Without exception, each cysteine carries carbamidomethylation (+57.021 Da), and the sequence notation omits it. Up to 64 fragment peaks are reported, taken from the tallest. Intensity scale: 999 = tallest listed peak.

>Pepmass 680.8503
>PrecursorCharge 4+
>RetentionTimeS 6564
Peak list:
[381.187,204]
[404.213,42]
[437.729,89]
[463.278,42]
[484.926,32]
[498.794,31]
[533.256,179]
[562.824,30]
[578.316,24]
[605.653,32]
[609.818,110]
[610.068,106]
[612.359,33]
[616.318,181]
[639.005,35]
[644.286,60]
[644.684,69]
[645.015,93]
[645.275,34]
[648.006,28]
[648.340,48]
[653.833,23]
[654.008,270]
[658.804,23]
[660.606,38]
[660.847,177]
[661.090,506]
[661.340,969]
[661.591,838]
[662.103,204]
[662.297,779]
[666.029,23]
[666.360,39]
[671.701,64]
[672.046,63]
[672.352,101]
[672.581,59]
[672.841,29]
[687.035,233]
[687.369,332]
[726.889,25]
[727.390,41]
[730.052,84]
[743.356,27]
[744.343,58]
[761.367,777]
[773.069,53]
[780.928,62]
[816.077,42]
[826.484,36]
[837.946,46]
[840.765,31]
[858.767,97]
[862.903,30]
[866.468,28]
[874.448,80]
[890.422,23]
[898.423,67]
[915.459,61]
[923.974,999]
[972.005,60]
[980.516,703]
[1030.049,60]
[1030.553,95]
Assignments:
y3 +EQK: 404.213
y4 +E: 533.256
y5 +E: 662.297
y6 +V: 761.367
y6(2+): 381.187
y7 +I: 874.448
y7(2+): 437.729
y15(2+): 862.903
y16(2+) +A: 898.423
y23(3+): 840.765
b8: 826.484
b9(2+) +V: 463.278
b10(2+) +A: 498.794
b11(2+) +Q: 562.824
b12(2+) +V: 612.359
b15(2+) +HAE: 780.928
b16(2+) +N: 837.946
b17(2+) +G: 866.468
b18(2+) +D: 923.974
b18(3+): 616.318
b19(2+) +I: 980.516
b19(3+): 654.008
b20(2+) +V: 1030.049
b20(3+): 687.035
b21(3+) +E: 730.052
b22(3+) +E: 773.069
b23(3+) +E: 816.077
b24(3+) +Q: 858.767
y5-H2O: 644.286
y5-NH3: 645.275
y6-H2O: 743.356
y6-NH3: 744.343
b18-NH3(2+): 915.459
b19-NH3(2+): 972.005
b20(3+) M+1: 687.369
b20(2+) M+1: 1030.553
Candidates:
- SLIRDLGAVAQVHAENGDIVEEEQK (0.99)
PTMs: none; Monoisotopic mass: 2719.3777 Da; Source protein: Dihydropyrimidinase-related protein 4 (Dpysl4, O35098); Protein positions: 186-210; Species: Mus musculus; Measured neutral mass: 2719.372 Da; Termini: one end was not made by the enzyme; Residues whose order the peaks leave open: S1-L2, I3-A8, H13-E15

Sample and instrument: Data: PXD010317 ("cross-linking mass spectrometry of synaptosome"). Species sampled: Mus musculus. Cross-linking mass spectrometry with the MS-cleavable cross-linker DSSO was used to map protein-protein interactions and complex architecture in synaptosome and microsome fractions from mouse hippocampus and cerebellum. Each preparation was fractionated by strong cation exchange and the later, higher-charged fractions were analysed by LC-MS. Experimental condition: run type: fraction series; strain: C57BL/6; material: hippocampus; extract: synaptosome fraction; treatment: DSSO cross-linking; fraction: SCX fraction 17. Digestion was done with trypsin. MS instrument: LTQ Orbitrap Elite | fragmentation: CID.